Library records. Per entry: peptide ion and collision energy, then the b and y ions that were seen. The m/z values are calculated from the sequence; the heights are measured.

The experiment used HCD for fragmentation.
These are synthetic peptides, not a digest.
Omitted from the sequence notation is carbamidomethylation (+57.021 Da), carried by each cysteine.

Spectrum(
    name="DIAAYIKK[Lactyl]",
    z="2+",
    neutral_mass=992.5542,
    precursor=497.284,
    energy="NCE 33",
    peakList={219.13: (1, "y1+"), 229.12: (71, "b2+"), 300.16: (28, "b3+"), 312.19: (2, "y4++"), 347.23: (97, "y2+"), 371.19: (6, "b4+"), 383.23: (2, "y6++"), 460.31: (37, "y3+"), 534.26: (1, "b5+"), 623.38: (41, "y4+"), 694.41: (40, "y5+"), 765.45: (100, "y6+"), 775.43: (1, "b7+")}
)

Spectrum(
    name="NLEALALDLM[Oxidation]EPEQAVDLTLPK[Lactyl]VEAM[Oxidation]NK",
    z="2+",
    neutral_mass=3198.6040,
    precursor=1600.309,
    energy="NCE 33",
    peakList={228.13: (14, "b2+"), 357.18: (14, "b3+"), 408.19: (9, "y3+"), 428.21: (20, "b4+"), 479.23: (19, "y4+"), 541.30: (12, "b5+"), 608.27: (31, "y5+"), 612.34: (23, "b6+"), 707.34: (12, "y6+"), 840.45: (14, "b8+"), 1004.51: (100, "y8+"), 1117.59: (16, "y9+"), 1218.64: (13, "y10+")}
)

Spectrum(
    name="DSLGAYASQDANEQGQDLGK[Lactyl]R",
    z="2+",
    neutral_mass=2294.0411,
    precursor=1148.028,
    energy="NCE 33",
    peakList={175.12: (62, "y1+"), 373.17: (37, "b4+"), 432.26: (65, "y3+"), 444.21: (30, "b5+"), 545.34: (100, "y4+"), 660.37: (42, "y5+"), 845.45: (83, "y7+"), 973.51: (44, "y8+"), 1102.55: (57, "y9+"), 1216.59: (47, "y10+"), 1287.63: (98, "y11+"), 1402.66: (72, "y12+"), 1617.75: (96, "y14+"), 1688.78: (45, "y15+")}
)

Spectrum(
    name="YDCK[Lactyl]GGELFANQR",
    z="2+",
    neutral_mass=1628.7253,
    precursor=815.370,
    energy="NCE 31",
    peakList={175.12: (100, "y1+"), 279.10: (10, "b2+"), 303.18: (20, "y2+"), 417.22: (21, "y3+"), 439.23: (6, "y7++"), 488.26: (22, "y4+"), 571.74: (3, "b9++"), 596.31: (9, "y10++"), 635.33: (28, "y5+"), 696.27: (3, "b5+"), 733.84: (8, "y12++"), 748.41: (15, "y6+"), 753.29: (6, "b6+"), 877.45: (24, "y7+"), 934.47: (33, "y8+"), 991.50: (91, "y9+"), 1191.61: (18, "y10+"), 1466.67: (3, "y12+")}
)

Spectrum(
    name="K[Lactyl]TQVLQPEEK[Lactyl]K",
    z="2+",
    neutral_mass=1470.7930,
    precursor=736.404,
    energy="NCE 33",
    peakList={147.11: (14, "y1+"), 302.17: (33, "b2+"), 347.23: (21, "y2+"), 430.23: (28, "b3+"), 476.27: (6, "y3+"), 529.30: (17, "b4+"), 605.31: (2, "y4+"), 642.38: (5, "b5+"), 702.37: (100, "y5+"), 770.44: (3, "b6+"), 830.43: (8, "y6+"), 943.51: (37, "y7+"), 1042.58: (22, "y8+"), 1170.64: (19, "y9+"), 1271.68: (13, "y10+")}
)

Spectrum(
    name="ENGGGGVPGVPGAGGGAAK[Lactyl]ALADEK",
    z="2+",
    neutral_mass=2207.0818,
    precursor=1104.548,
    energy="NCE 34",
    peakList={244.09: (6, "b2+"), 276.16: (8, "y2+"), 301.11: (14, "b3+"), 391.18: (5, "y3+"), 462.22: (6, "y4+"), 571.25: (5, "b7+"), 575.30: (9, "y5+"), 646.34: (12, "y6+"), 692.86: (29, "y15++"), 819.43: (8, "y18++"), 824.39: (11, "b10+"), 846.46: (9, "y7+"), 917.49: (16, "y8+"), 1045.55: (5, "y10+"), 1159.60: (14, "y12+"), 1230.63: (10, "y13+"), 1287.65: (6, "y14+"), 1384.71: (100, "y15+"), 1637.85: (38, "y18+")}
)

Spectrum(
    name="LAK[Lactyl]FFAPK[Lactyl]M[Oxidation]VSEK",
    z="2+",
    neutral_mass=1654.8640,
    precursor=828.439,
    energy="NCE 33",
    peakList={147.11: (13, "y1+"), 185.13: (11, "b2+"), 363.19: (12, "y3+"), 385.24: (100, "b3+"), 453.73: (7, "y7++"), 462.26: (6, "y4+"), 532.31: (15, "b4+"), 609.29: (12, "y5+"), 906.46: (96, "y7+"), 977.50: (45, "y8+"), 1124.57: (49, "y9+"), 1271.63: (40, "y10+")}
)

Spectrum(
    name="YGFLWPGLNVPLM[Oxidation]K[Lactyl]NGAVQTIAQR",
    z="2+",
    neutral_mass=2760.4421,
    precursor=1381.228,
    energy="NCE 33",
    peakList={175.12: (25, "y1+"), 368.16: (49, "b3+"), 481.24: (35, "b4+"), 1057.57: (41, "y10+"), 1257.69: (31, "y11+"), 1614.86: (100, "y14+")}
)

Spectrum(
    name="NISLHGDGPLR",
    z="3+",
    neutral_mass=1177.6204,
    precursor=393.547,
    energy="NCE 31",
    peakList={175.12: (23, "y1+"), 193.13: (8, "y3++"), 221.64: (1, "y4++"), 228.13: (14, "b2+"), 279.16: (3, "y5++"), 283.16: (1, "b5++"), 288.20: (14, "y2+"), 315.17: (3, "b3+"), 369.18: (1, "b7++"), 376.20: (100, "y7++"), 428.25: (1, "b4+"), 432.74: (13, "y8++"), 442.28: (27, "y4+"), 476.25: (57, "y9++"), 502.76: (1, "b10++"), 532.80: (5, "y10++"), 557.30: (7, "y5+"), 614.33: (41, "y6+"), 751.38: (14, "y7+"), 864.47: (1, "y8+")}
)

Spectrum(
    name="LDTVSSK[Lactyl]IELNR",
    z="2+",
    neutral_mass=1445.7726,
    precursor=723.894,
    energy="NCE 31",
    peakList={175.12: (23, "y1+"), 229.12: (41, "b2+"), 289.16: (13, "y2+"), 330.17: (46, "b3+"), 402.21: (23, "b7++"), 402.25: (10, "y3+"), 429.23: (4, "b4+"), 466.26: (2, "y7++"), 509.78: (2, "y8++"), 516.27: (8, "b5+"), 531.29: (29, "y4+"), 603.30: (4, "b6+"), 644.37: (24, "y5+"), 844.49: (10, "y6+"), 931.52: (29, "y7+"), 1018.55: (100, "y8+"), 1117.62: (18, "y9+"), 1218.67: (5, "y10+"), 1272.67: (1, "b11+"), 1333.70: (4, "y11+")}
)

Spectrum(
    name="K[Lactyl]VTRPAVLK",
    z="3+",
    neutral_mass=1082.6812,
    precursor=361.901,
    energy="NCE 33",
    peakList={147.11: (100, "y1+"), 201.12: (9, "b3++"), 260.20: (19, "y2+"), 279.17: (12, "b4++"), 300.19: (13, "b2+"), 327.70: (17, "b5++"), 342.23: (5, "y6++"), 363.22: (13, "b6++"), 392.76: (16, "y7++"), 442.29: (20, "y8++"), 527.36: (7, "y5+"), 557.34: (8, "b4+"), 654.39: (12, "b5+"), 683.46: (9, "y6+"), 725.43: (23, "b6+"), 784.50: (6, "y7+"), 824.50: (16, "b7+")}
)

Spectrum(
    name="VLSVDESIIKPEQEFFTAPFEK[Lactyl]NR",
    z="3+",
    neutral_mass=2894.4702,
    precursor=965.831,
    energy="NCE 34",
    peakList={175.12: (20, "y1+"), 213.16: (37, "b2+"), 300.19: (19, "b3+"), 431.72: (17, "y6++"), 489.28: (8, "y3+"), 765.39: (18, "y5+"), 843.45: (6, "b8+"), 862.44: (100, "y6+"), 933.48: (33, "y7+"), 970.48: (8, "y15++"), 1034.53: (52, "y8+"), 1181.59: (30, "y9+"), 1191.60: (8, "y19++"), 1328.66: (13, "y10+"), 1811.86: (21, "y14+")}
)